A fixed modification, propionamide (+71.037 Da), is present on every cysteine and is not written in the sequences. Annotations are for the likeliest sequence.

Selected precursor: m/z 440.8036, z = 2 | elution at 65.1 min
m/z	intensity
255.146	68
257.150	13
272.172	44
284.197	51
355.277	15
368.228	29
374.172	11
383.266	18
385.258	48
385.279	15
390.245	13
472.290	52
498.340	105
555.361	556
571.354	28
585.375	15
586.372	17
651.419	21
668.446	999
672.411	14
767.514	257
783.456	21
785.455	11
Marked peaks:
255.15: y2-NH3
272.17: y2
284.20: int. LGL
368.23: y3-NH3
383.27: b4
385.26: y3
498.34: y4
555.36: y5
651.42: y6-NH3
668.45: y6
767.51: y7
Candidate sequences: {"IVLGLLPR": "99%"}
Mods: none; Elemental formula: C42H77N11O9; Theoretical neutral mass: 879.5906 Da; Protein: Platelet-activating factor acetylhydrolase IB subunit alpha2 (PAFAH1B2, P68402); Protein's organism: Homo sapiens; Residues whose order the peaks leave open: P7-R8

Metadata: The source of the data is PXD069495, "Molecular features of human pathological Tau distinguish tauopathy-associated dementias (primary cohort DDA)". The biological material was derived from Homo sapiens. Sample details: material: cerebral cortex; clinical group: chronic traumatic encephalopathy; extract: sarkosyl-insoluble fraction. The proteins were cleaved with trypsin. Spectra were acquired on timsTOF Pro.